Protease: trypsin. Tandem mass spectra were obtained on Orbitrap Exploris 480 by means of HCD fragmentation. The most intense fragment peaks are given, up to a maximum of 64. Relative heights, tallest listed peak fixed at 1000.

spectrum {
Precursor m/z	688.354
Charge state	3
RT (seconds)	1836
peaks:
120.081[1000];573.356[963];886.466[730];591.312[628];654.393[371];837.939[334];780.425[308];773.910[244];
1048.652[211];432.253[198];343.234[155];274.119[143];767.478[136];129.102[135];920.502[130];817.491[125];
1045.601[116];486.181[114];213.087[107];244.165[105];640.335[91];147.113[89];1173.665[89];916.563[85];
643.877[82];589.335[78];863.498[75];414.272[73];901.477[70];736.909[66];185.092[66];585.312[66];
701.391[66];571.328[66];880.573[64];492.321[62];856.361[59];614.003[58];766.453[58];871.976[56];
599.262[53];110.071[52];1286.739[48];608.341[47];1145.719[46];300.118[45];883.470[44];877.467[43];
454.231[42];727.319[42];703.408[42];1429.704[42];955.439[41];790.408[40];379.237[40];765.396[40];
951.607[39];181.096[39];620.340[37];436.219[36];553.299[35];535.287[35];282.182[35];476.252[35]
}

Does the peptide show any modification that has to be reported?
Modifications to report: none.

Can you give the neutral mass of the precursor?
The calculation (m/z − 1.00728) × 3 returns 2062.040 Da.

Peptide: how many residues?
The peptide has 19 residues.

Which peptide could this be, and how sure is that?
  GSFPDSADLQEVKFQAPVK - 99%

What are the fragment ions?
147.113 = y1, 343.234 = y3, 414.272 = y4, 817.491 = y7, 916.563 = y8, 1045.601 = y9, 1173.665 = y10, 1286.739 = y11, 643.877 = y11^2, 701.391 = y12^2, 736.909 = y13^2, 780.425 = y14^2, 837.939 = y15^2, 886.466 = y16^2, 591.312 = y16^3, 640.335 = y17^3, 129.102 = y1-H2O, 877.467 = y16-H2O^2, 274.119 = b3-H2O, 185.092 = internal PD-CO, 213.087 = internal PD, 300.118 = internal PDS, 486.181 = internal PDSAD, 120.081 = F immonium
Likely also present: AGTPPALIPTPALR (2+), giving 608.341 = b7, 654.393 = y6, 767.478 = y7, 1048.652 = y10